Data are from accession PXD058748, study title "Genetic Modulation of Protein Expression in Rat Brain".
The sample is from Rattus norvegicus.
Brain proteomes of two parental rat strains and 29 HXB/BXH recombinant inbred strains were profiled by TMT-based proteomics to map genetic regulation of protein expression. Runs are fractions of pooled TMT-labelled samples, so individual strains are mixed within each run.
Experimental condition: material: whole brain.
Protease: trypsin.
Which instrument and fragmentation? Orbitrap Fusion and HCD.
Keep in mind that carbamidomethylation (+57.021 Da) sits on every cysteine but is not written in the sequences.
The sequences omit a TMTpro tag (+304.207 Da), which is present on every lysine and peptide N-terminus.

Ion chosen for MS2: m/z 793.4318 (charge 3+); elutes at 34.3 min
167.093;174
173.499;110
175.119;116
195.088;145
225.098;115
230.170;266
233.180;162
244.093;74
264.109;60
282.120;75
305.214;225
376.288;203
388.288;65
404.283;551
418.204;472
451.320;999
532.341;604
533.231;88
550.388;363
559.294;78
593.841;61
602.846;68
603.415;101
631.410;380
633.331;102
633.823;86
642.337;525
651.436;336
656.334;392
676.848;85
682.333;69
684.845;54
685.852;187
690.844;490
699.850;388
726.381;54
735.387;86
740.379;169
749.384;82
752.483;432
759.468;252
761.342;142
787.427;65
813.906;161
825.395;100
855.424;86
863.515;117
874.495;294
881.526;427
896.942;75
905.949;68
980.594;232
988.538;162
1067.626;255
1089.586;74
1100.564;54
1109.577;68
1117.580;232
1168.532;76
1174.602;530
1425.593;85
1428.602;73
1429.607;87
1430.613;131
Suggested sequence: VQVQDNEGHSVETTVK
Confidence: 0.99
Calculated monoisotopic mass: 2377.2734 Da
Mass error: +0.1 ppm
Share of listed intensity explained: 73%
Backbone bonds with an ion: 15 of 15
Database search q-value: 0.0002
Neutral mass: 2377.274 Da
Marked peaks: 451.320 is y1, 550.388 is y2, 651.436 is y3, 752.483 is y4, 881.526 is y5, 980.594 is y6, 1067.626 is y7, 602.846 is y8^2, 404.283 is b1, 532.341 is b2, 631.410 is b3, 759.468 is b4, 874.495 is b5, 988.538 is b6, 1117.580 is b7, 1174.602 is b8, 656.334 is b9^2, 699.850 is b10^2, 749.384 is b11^2, 813.906 is b12^2, 863.515 is y5-H2O, 593.841 is y8-H2O^2, 1100.564 is b7-NH3, 690.844 is b10-H2O^2, 740.379 is b11-H2O^2, 855.424 is b13-H2O^2, 905.949 is b14-H2O^2, 376.288 is a1, 603.415 is a3, 1089.586 is a7, 787.427 is precursor-H2O^3, 167.093 is internal GH-CO, 195.088 is internal GH, 225.098 is internal HS, 244.093 is internal QD, 264.109 is internal GHS-H2O, 282.120 is internal GHS, 305.214 is intact tag
Looks chimeric with: FEEDVEDGGER/2 at m/z 793.37, with 175.119 is y1, 418.204 is y4, 533.231 is y5, 761.342 is y7, 825.395 is b4, 1168.532 is b7